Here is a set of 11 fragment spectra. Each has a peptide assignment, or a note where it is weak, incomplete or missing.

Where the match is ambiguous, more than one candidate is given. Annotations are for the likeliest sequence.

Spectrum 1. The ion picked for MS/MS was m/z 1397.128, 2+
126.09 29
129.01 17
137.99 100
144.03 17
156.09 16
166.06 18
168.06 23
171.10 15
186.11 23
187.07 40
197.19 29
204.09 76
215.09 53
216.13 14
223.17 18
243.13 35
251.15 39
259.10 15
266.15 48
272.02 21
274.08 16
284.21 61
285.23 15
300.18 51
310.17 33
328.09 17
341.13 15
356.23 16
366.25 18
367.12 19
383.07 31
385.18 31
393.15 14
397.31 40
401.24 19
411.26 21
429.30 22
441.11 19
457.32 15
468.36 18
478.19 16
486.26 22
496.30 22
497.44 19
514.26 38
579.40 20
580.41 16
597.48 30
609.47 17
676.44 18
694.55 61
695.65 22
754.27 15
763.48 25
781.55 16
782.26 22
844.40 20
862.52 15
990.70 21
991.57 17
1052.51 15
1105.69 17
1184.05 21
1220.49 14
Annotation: -
Rank 1: unidentified
Measured neutral mass: 2792.241 Da

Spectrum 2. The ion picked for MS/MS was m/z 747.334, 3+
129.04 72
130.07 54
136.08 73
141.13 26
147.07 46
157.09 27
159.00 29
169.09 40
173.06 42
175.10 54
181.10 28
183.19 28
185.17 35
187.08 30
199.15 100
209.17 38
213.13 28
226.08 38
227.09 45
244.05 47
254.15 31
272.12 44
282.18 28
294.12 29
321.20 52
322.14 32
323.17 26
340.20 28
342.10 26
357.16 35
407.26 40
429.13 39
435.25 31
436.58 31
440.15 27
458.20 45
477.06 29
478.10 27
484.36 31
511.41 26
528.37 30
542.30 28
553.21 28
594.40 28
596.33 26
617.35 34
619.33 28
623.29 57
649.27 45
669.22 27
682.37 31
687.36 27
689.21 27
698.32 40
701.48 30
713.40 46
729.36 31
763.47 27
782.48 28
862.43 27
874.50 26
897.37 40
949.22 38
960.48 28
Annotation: -
Rank 1: not identified
Measured neutral mass: 2238.980 Da

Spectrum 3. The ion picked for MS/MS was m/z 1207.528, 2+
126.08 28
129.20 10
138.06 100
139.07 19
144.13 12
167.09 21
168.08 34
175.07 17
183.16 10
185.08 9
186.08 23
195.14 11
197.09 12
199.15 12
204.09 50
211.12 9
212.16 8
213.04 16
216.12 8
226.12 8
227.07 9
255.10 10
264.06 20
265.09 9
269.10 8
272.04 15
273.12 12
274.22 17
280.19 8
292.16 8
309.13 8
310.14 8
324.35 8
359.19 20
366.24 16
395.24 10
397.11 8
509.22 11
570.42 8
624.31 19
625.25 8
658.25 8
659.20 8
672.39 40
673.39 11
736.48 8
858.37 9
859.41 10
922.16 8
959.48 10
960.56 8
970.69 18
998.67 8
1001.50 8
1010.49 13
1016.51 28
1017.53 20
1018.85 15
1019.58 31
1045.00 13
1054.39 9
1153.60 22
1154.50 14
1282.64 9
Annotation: [(175.07, "y1"), (272.04, "y2"), (359.19, "y3"), (672.39, "y6"), (858.37, "y7"), (959.48, "y8"), (1016.51, "y9"), (1153.60, "y10"), (1282.64, "y11"), (922.16, "y16²⁺"), (970.69, "y17²⁺"), (211.12, "b2"), (1001.50, "b9"), (255.10, "y2-NH3"), (280.19, "b3-H3PO4"), (183.16, "a2"), (658.25, "a6"), (673.39, "y6 iso1"), (1017.53, "y9 iso1"), (1154.50, "y10 iso1")]
Rank 1: LPS[Phospho]PPNTVDMEHGTWPSESPR (fairly confident)
Elemental formula: C101H153N28O37PS | Intensity explained: 30% | From protein: Protein prune homolog 2 (Prune2, Q52KR3) | Measured neutral mass: 2413.041 Da

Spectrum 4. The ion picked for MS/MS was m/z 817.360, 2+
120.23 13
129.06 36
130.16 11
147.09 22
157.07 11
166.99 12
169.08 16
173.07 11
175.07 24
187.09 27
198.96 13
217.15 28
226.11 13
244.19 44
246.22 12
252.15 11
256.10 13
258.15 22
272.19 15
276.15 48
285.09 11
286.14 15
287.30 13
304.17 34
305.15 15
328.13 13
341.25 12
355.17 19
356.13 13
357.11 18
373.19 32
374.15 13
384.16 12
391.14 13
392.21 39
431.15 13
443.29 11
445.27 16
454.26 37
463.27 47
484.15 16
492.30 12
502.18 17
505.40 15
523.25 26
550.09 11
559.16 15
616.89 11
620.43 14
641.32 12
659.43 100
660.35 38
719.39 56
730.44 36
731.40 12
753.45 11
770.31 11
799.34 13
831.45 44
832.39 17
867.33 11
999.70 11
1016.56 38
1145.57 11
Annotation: [(147.09, "y1"), (392.21, "y4"), (463.27, "y5"), (659.43, "y7"), (730.44, "y8"), (831.45, "y9"), (1016.56, "y11"), (1145.57, "y12"), (616.89, "y13²⁺"), (129.06, "y1-H2O"), (445.27, "y5-H2O"), (157.07, "b2-H3PO4"), (304.17, "b3-H3PO4"), (384.16, "b3-H2O"), (391.14, "b4-H3PO4"), (120.23, "Imm-F"), (660.35, "y7 iso1"), (731.40, "y8 iso1"), (832.39, "y9 iso1")]
Rank 1: SS[Phospho]FSEGQTAPVASGTK (tentative); else S[Phospho]SFSEGQTAPVASGTK (doubtful); else SSFS[Phospho]EGQTAPVASGTK (doubtful)
From protein: Run domain Beclin-1-interacting and cysteine-rich domain-containing protein (Rubcn, Q80U62) | Measured neutral mass: 1632.705 Da

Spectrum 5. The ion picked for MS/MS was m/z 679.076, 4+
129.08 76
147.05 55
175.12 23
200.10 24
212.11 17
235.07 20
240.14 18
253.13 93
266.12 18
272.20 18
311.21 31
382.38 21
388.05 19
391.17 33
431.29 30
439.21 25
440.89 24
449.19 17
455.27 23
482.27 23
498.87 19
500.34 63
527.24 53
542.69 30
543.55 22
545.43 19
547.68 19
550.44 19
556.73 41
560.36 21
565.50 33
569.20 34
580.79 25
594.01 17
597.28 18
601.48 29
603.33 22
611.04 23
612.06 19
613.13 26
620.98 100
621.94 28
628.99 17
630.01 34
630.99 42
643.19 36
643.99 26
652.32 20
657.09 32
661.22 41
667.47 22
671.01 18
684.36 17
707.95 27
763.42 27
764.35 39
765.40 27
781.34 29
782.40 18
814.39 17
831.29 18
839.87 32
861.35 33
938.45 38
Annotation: [(500.34, "y5"), (764.35, "y7"), (861.35, "y8"), (431.29, "y8²⁺"), (175.12, "b2"), (272.20, "b3"), (938.45, "b9"), (707.95, "b14²⁺"), (129.08, "y1-H2O"), (482.27, "y5-H2O"), (763.42, "y8-H3PO4"), (601.48, "y13-H3PO4²⁺"), (455.27, "b5-H2O"), (147.05, "y1 or a2"), (630.99, "y19³⁺ or y20-H3PO4³⁺")]
Rank 1: SSPSNRPPDGPGHQPAAAKPPS[Phospho]PAQGK (fairly confident)
Elemental formula: C112H178N37O40P | Intensity explained: 29% | From protein: E3 ubiquitin-protein ligase ZFP91 (Zfp91, Q62511) | Measured neutral mass: 2712.275 Da

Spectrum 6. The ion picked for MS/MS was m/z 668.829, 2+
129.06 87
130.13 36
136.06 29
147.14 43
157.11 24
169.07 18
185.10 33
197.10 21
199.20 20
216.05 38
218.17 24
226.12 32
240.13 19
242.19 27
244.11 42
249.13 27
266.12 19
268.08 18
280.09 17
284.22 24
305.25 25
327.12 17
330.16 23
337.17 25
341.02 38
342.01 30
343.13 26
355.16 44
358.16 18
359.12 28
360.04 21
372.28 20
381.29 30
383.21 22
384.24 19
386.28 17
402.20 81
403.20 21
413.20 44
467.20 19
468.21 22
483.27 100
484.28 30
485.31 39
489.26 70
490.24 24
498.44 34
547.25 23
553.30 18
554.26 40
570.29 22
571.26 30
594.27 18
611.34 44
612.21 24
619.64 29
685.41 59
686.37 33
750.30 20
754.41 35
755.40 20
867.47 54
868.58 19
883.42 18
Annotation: [(147.14, "y1"), (218.17, "y2"), (305.25, "y3"), (402.20, "y4"), (489.26, "y5"), (685.41, "y7"), (483.27, "y9²⁺"), (244.11, "b2"), (372.28, "b3"), (485.31, "b4"), (129.06, "y1-H2O"), (754.41, "y8-H3PO4"), (867.47, "y9-H3PO4"), (498.44, "y10-H3PO4²⁺"), (226.12, "b2-H2O"), (355.16, "b3-NH3"), (467.20, "b4-H2O"), (554.26, "b5-H3PO4"), (216.05, "a2"), (468.21, "b4-NH3 or b8²⁺"), (403.20, "y4 iso1"), (490.24, "y5 iso1"), (686.37, "y7 iso1"), (755.40, "y8-H3PO4 iso1"), (868.58, "y9-H3PO4 iso1")]
Rank 1: NEKLS[Phospho]PVSPSAK (confident)
Elemental formula: C54H94N15O22P | Intensity explained: 51% | From protein: Ankyrin-2 (Ank2, Q8C8R3) | Measured neutral mass: 1335.643 Da

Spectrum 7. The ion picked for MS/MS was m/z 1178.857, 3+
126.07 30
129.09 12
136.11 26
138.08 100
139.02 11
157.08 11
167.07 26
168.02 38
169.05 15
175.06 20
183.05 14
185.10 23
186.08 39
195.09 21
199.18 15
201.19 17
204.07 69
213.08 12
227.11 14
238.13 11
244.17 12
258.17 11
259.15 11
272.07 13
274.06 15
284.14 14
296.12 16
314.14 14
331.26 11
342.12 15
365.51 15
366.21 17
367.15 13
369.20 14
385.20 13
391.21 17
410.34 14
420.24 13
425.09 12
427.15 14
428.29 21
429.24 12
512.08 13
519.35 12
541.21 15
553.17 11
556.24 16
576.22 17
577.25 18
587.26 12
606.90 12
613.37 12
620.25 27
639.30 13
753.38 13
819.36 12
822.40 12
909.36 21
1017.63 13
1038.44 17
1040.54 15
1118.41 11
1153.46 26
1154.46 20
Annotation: -
Rank 1: no peptide assigned
Measured neutral mass: 3533.549 Da

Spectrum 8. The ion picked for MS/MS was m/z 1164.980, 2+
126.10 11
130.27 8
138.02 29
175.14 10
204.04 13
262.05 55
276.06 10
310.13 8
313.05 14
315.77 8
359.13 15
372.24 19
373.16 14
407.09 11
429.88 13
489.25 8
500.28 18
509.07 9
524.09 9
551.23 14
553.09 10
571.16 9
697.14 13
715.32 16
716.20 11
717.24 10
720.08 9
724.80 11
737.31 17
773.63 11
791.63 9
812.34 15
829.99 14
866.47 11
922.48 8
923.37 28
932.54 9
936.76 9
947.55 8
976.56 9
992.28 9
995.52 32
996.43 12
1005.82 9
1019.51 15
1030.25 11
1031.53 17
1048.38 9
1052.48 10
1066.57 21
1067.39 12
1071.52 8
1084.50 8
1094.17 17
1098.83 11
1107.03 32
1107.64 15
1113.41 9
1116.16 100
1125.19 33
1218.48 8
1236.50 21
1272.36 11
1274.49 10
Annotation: [(175.14, "y1"), (262.05, "y2"), (551.23, "y5"), (737.31, "y7"), (866.47, "y8"), (923.37, "y9"), (1052.48, "y10"), (1236.50, "y12"), (359.13, "b3"), (715.32, "b6"), (812.34, "b7"), (1218.48, "y12-H2O"), (995.52, "b9-H3PO4"), (1116.16, "precursor-H3PO4²⁺"), (996.43, "b9-H3PO4 iso1")]
Rank 1: TQEISRPNS[Phospho]PSEGEGESSDSR (fairly confident); else TQEISRPNSPS[Phospho]EGEGESSDSR (doubtful)
Elemental formula: C87H142N29O44P | Intensity explained: 37% | From protein: Arginine-glutamic acid dipeptide repeats protein (Rere, Q80TZ9) | Measured neutral mass: 2327.945 Da

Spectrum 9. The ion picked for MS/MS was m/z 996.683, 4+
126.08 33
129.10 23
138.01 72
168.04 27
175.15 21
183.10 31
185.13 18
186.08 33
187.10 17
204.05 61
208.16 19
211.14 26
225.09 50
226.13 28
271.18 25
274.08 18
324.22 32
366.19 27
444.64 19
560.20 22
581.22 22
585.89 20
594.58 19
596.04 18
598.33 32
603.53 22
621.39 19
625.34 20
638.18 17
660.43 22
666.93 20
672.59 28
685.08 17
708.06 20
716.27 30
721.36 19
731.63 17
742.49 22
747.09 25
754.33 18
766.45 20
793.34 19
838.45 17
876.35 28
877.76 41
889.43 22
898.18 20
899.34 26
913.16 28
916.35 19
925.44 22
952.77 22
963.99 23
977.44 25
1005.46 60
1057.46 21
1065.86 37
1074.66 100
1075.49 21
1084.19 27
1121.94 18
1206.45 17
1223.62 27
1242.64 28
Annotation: -
Rank 1: unknown
Measured neutral mass: 3982.703 Da

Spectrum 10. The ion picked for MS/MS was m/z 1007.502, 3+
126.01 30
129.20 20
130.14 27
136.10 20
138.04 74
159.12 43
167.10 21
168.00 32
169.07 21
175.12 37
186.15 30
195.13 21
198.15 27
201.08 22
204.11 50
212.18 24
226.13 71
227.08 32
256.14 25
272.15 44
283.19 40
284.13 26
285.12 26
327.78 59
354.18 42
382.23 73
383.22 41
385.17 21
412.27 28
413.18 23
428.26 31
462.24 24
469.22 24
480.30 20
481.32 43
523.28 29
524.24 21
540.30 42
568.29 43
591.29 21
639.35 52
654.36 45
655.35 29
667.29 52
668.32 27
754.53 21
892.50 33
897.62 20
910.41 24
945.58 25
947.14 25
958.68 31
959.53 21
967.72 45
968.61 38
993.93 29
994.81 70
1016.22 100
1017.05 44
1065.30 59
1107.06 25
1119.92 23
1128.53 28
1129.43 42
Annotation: [(175.12, "y1"), (272.15, "y2"), (428.26, "y3"), (654.36, "y5"), (327.78, "y5²⁺"), (1065.30, "y19²⁺"), (1129.43, "y20²⁺"), (945.58, "y26³⁺"), (412.27, "b3"), (469.22, "b4"), (568.29, "b5"), (667.29, "b6"), (892.50, "b8"), (591.29, "y10-H3PO4²⁺"), (910.41, "y16-H2O²⁺"), (256.14, "a2"), (540.30, "y4-NH3 or a5"), (967.72, "y18-H3PO4²⁺ or y17²⁺"), (1016.22, "y19-H3PO4²⁺ or y18²⁺"), (159.12, "Imm-W"), (668.32, "b6 iso1")]
Rank 1: WPQGVVPQPPPSTPATTEITTT[Phospho]PERPR (tentative); else WPQGVVPQPPPSTPATTEITT[Phospho]TPERPR (doubtful); else WPQGVVPQPPPSTPATTEIT[Phospho]TTPERPR (doubtful); else WPQGVVPQPPPST[Phospho]PATTEITTTPERPR (doubtful)
From protein: Multifunctional protein CAD (Cad, B2RQC6) | Measured neutral mass: 3019.484 Da

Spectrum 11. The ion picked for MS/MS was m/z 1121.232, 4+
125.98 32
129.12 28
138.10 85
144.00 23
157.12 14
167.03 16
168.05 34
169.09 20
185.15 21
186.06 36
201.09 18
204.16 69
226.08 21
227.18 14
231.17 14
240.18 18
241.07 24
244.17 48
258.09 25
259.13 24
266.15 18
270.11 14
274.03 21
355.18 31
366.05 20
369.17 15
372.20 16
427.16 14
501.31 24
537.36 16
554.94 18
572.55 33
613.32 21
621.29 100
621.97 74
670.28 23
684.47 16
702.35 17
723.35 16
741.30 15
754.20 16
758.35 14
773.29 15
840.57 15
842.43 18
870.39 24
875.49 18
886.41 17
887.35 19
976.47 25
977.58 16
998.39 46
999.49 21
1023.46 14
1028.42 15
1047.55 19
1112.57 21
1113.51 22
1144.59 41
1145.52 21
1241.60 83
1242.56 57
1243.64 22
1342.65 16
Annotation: -
Rank 1: none found
Measured neutral mass: 4480.899 Da

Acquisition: Organism(s): Mus musculus. Analysis was carried out on Orbitrap Fusion Lumos. Expect fragment mass errors of up to 0.5 m/z.